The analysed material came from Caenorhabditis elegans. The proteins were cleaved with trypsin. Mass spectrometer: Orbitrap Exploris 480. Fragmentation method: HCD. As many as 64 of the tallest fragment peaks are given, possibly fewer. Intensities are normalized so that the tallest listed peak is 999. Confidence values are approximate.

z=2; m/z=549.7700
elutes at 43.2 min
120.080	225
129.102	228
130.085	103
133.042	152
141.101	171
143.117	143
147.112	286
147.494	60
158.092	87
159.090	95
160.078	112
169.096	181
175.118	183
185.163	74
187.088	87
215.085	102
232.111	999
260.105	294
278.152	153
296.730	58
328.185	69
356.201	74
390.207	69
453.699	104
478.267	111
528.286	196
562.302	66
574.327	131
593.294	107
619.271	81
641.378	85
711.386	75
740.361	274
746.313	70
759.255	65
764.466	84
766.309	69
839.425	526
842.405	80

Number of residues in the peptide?
A total of 9 residues.

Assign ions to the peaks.
120.080 Imm-F, 129.102 y1-H2O, 130.085 y1-NH3, 133.042 a1, 147.112 y1, 232.111 a2, 260.105 b2, 278.152 y2, 478.267 y4, 593.294 y5, 740.361 y6, 839.425 y7

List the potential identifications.
#1 C[+57.0215]VVFDSIMK (0.99)

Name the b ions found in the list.
b2.

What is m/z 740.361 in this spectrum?
The peak at m/z 740.361 is the ion y6, which here means the last 6 residues (FDSIMK), charge 1+.

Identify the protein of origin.
Helicase SKI2W (skih-2, Q19103), residues 671 to 679.